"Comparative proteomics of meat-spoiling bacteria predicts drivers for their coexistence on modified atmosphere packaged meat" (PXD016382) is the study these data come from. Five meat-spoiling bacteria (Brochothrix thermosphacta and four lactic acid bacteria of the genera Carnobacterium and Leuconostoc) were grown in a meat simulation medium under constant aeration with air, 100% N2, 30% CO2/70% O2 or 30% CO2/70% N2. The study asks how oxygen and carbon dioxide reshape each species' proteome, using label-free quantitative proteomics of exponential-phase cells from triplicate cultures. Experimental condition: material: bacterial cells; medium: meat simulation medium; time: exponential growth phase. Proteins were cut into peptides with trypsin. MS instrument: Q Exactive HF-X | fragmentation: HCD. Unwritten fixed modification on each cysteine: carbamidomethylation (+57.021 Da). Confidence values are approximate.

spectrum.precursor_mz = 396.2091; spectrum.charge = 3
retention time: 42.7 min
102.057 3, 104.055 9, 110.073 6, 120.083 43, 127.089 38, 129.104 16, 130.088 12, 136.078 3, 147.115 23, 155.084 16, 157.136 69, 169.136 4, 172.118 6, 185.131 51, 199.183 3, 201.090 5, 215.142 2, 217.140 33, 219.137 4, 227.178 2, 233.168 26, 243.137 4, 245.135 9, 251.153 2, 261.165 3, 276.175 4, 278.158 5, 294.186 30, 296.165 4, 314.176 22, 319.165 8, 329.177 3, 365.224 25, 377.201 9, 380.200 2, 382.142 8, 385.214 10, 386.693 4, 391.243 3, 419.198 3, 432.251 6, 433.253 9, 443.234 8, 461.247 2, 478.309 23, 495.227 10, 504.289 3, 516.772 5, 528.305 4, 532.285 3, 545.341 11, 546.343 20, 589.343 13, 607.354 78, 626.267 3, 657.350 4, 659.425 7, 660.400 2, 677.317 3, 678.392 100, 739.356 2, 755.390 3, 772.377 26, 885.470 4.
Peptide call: GPFIDEHLMK (confidence 99%)
Elemental formula: C54H83N13O15S
Monoisotopic mass: 1185.5852 Da
Precursor error: +17.0 ppm
Share of listed intensity explained: 30%
Bonds covered: 9 of 9
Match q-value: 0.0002
Observed mass: 1185.605 Da
Marked peaks:
ion	m/z
imm E	102.057
imm M	104.055
imm H	110.073
imm F	120.083
a2	127.089
y1-H2O	129.104
y1-NH3	130.088
y1	147.115
b2	155.084
y2	278.158
y5^2	329.177
y9^3	377.201
internal EHL	380.200
internal DEH	382.142
y6^2	386.693
y3	391.243
y7^2	443.234
internal IDEH	495.227
y8^2	516.772
y4	528.305
y5	657.350
internal PFIDEH	739.356
y6	772.377
y7	885.470